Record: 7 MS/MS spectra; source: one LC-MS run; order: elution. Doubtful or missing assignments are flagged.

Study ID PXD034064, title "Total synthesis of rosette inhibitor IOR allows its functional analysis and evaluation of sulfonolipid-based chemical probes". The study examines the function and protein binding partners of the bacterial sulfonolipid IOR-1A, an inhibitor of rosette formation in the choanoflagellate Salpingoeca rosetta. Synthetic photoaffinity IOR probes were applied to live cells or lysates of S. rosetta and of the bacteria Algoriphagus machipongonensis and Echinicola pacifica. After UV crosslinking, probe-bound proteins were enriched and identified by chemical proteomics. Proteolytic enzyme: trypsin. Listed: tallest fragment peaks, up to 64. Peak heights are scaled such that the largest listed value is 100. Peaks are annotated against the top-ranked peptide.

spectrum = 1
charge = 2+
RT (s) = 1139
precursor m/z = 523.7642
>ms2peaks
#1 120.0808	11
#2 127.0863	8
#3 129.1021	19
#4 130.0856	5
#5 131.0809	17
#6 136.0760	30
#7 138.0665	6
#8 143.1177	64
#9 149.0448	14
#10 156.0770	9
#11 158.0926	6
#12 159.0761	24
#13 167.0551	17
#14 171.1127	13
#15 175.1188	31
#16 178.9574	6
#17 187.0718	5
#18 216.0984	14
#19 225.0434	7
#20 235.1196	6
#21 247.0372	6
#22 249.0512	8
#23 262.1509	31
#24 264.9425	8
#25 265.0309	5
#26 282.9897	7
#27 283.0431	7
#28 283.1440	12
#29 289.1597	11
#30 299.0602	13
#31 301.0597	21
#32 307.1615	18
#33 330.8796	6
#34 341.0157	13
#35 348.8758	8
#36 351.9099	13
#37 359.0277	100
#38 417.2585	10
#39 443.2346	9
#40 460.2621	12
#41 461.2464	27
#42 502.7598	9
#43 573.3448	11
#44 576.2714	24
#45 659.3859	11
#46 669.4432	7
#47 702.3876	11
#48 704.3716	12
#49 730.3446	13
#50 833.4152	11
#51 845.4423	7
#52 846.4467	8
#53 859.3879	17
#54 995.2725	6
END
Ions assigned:
  175.1188 y1 +R
  289.1597 y2 +N
  460.2621 y3 +K[Carbamyl]
  573.3448 y4 +I
  702.3876 y5 +E
  159.0761 b2 +TG
  216.0984 b3 +G
  158.0926 y1-NH3
  443.2346 y3-NH3
  131.0809 a2
Matches:
* TGGEEIK[Carbamyl]NR, high

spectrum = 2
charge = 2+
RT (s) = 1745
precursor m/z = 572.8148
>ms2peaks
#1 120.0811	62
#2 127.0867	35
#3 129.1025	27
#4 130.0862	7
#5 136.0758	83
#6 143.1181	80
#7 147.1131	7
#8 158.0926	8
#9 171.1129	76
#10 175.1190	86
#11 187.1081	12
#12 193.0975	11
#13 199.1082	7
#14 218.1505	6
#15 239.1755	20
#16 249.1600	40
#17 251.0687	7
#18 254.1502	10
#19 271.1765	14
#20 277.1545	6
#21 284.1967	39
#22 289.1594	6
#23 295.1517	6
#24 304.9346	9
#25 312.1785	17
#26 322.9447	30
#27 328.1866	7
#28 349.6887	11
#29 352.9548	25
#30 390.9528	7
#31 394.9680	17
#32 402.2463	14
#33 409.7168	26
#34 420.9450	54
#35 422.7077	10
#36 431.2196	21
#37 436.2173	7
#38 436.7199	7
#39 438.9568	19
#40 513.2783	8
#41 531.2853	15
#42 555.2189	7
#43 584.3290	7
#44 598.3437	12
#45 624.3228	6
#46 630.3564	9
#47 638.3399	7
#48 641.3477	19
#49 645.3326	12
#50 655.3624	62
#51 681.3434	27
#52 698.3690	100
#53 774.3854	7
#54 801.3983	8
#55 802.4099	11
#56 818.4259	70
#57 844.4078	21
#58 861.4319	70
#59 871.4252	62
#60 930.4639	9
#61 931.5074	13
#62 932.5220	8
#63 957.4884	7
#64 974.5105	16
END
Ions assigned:
  175.1190 y1 +R
  312.1785 y2 +H
  584.3290 y4 +TK[Carbamyl]
  641.3477 y5 +G
  698.3690 y6 +G
  349.6887 y6²⁺
  861.4319 y7 +Y
  431.2196 y7²⁺
  974.5105 y8 +L
  171.1129 b2 +GL
  284.1967 b3 +L
  158.0926 y1-NH3
  295.1517 y2-NH3
  624.3228 y5-NH3
  681.3434 y6-NH3
  844.4078 y7-NH3
  422.7077 y7-NH3²⁺
  957.4884 y8-NH3
  143.1181 a2
  249.1600 LY-CO internal
  277.1545 LY internal
  136.0758 imm Y
Matches:
* GLLYGGTK[Carbamyl]HR, high

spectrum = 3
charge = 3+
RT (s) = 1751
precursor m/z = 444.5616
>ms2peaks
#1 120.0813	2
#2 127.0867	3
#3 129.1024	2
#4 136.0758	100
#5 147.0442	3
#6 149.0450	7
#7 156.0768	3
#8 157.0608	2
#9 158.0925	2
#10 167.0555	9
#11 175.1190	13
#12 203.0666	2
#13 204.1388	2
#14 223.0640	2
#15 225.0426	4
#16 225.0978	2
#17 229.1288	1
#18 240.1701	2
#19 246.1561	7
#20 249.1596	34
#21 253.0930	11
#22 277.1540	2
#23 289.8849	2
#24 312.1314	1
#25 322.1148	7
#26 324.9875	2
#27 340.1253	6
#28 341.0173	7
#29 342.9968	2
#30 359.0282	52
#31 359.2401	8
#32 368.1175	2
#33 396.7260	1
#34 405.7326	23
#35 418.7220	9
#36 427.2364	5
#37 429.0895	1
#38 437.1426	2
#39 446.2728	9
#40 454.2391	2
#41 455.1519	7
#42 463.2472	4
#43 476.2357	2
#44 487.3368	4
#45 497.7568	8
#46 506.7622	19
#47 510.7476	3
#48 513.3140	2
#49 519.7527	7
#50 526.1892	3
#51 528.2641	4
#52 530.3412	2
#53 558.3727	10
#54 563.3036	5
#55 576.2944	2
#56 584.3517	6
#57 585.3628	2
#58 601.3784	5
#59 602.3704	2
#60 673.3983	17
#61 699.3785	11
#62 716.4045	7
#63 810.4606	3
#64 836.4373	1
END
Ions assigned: no ion series assigned
Matches: no confident match

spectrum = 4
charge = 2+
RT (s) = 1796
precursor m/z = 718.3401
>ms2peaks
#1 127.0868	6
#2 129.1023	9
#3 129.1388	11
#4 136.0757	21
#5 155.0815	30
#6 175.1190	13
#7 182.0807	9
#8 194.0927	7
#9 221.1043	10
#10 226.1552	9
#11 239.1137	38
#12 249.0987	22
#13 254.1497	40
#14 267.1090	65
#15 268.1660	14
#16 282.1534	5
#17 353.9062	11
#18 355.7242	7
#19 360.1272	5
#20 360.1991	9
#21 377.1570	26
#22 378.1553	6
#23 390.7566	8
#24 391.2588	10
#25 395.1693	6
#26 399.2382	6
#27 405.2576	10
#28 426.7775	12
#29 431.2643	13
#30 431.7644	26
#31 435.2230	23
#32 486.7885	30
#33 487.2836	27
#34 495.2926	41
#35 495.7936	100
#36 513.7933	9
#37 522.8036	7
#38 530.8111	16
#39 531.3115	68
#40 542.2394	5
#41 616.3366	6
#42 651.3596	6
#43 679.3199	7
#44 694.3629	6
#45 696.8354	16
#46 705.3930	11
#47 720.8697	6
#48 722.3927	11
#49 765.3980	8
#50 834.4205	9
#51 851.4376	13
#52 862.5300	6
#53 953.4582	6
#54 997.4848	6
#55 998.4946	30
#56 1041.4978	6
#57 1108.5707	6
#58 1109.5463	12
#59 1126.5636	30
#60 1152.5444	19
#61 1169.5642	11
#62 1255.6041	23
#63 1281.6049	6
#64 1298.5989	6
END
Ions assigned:
  175.1190 y1 +R
  360.1991 y3 +AN
  694.3629 y5 +YK[Carbamyl]
  765.3980 y6 +A
  1041.4978 y8 +FE
  1169.5642 y9 +Q
  1298.5989 y10 +E
  267.1090 b2 +HE
  395.1693 b3 +Q
  542.2394 b4 +F
  1152.5444 y9-NH3
  1281.6049 y10-NH3
  249.0987 b2-H2O
  377.1570 b3-H2O
  239.1137 a2
  136.0757 imm Y
Matches:
* HEQFEAYK[Carbamyl]ANR, moderate

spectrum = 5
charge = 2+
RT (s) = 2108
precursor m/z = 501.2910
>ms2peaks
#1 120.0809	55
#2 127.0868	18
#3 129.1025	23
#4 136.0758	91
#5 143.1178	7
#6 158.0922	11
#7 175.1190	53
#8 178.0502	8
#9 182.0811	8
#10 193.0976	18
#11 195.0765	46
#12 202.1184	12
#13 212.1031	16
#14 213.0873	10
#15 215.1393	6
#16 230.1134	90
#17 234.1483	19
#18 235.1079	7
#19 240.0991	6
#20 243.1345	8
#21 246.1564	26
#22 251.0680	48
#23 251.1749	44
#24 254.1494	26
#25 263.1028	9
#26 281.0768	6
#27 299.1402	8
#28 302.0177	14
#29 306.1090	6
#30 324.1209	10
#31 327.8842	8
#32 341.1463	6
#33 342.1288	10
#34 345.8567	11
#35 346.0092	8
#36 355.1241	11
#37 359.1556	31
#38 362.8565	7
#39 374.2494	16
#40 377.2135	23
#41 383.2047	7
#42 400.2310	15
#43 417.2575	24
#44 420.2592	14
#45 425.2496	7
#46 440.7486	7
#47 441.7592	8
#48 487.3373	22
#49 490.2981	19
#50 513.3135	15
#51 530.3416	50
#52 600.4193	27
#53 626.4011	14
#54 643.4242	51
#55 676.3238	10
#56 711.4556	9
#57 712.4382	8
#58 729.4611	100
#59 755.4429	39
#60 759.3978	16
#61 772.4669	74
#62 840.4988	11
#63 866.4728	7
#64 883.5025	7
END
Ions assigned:
  175.1190 y1 +R
  246.1564 y2 +A
  417.2575 y3 +K[Carbamyl]
  530.3416 y4 +L
  643.4242 y5 +L
  772.4669 y6 +E
  230.1134 b2 +TQ
  359.1556 b3 +E
  158.0922 y1-NH3
  400.2310 y3-NH3
  513.3135 y4-NH3
  626.4011 y5-NH3
  755.4429 y6-NH3
  883.5025 y7-NH3
  441.7592 y7-H2O²⁺
  212.1031 b2-H2O
  213.0873 b2-NH3
  341.1463 b3-H2O
  342.1288 b3-NH3
  202.1184 a2
  215.1393 EL-CO internal
  243.1345 EL internal
Matches:
* TQELLK[Carbamyl]AR, high

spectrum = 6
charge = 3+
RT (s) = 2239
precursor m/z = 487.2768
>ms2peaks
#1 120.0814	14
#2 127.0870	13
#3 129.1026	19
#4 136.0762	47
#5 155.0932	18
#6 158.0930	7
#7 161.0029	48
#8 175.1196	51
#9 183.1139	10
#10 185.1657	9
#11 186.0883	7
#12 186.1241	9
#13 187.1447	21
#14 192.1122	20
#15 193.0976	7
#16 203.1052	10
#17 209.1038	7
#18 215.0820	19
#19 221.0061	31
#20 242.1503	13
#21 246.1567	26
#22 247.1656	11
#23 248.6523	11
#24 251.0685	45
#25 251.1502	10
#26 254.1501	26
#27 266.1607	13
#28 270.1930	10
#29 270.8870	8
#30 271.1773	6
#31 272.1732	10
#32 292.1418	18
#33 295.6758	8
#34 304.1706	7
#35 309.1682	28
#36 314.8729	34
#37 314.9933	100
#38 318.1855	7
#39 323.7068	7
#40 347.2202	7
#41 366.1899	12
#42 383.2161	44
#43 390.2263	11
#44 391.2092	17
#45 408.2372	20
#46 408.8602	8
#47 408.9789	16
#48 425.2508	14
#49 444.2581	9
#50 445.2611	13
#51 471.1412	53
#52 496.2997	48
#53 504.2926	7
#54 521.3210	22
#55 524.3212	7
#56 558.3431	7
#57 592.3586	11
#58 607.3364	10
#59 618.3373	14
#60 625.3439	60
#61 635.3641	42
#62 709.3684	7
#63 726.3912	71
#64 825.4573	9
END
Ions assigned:
  175.1196 y1 +R
  246.1567 y2 +A
  383.2161 y3 +H
  192.1122 y3²⁺
  496.2997 y4 +L
  248.6523 y4²⁺
  625.3439 y5 +E
  726.3912 y6 +T
  825.4573 y7 +V
  309.1682 b2 +HK[Carbamyl]
  408.2372 b3 +V
  521.3210 b4 +L
  635.3641 b5 +N
  318.1855 b5²⁺
  158.0930 y1-NH3
  366.1899 y3-NH3
  607.3364 y5-H2O
  304.1706 y5-H2O²⁺
  709.3684 y6-NH3
  292.1418 b2-NH3
  390.2263 b3-H2O
  391.2092 b3-NH3
  504.2926 b4-NH3
  618.3373 b5-NH3
  209.1038 HA internal
  251.1502 LH internal
  271.1773 K[Carbamyl]V internal
Matches:
* HK[Carbamyl]VLNVTELHAR, high

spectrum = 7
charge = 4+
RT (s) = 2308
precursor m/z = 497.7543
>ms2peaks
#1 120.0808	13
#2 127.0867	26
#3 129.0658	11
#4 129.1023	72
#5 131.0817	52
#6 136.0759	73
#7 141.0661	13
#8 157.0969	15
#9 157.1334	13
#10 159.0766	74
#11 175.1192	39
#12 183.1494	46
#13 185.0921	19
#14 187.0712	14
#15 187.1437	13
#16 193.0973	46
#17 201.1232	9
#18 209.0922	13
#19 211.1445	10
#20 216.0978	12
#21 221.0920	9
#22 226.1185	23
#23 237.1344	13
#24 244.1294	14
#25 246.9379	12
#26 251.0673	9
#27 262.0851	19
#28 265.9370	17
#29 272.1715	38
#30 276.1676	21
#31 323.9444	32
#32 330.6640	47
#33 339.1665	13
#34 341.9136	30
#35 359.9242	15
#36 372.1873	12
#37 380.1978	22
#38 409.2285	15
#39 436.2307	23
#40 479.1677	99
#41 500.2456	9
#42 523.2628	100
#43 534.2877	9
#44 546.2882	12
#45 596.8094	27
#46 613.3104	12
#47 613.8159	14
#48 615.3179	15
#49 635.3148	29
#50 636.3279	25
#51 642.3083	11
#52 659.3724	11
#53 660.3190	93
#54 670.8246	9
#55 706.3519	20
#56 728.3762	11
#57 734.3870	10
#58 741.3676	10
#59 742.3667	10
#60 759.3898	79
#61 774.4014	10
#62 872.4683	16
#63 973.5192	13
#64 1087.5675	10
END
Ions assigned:
  175.1192 y1 +R
  436.2307 y3 +FN
  523.2628 y4 +S
  660.3190 y5 +H
  330.6640 y5²⁺
  759.3898 y6 +V
  380.1978 y6²⁺
  872.4683 y7 +I
  973.5192 y8 +T
  1087.5675 y9 +N
  159.0766 b2 +TG
  339.1665 b9³⁺
  615.3179 b11²⁺ +TI
  642.3083 y5-H2O
  742.3667 y6-NH3
  728.3762 y12-NH3²⁺
  141.0661 b2-H2O
  131.0817 a2
  129.0658 GA internal
  187.0712 AD internal
  216.0978 NT internal
  237.1344 VH internal
  372.1873 EKN internal
  500.2456 QEKN internal
  120.0808 imm F
Matches:
* TGADK[Carbamyl]QEKNTIVHSFNR, low
* TGADKQEK[Carbamyl]NTIVHSFNR, very low
Same sequence; the site is what is uncertain.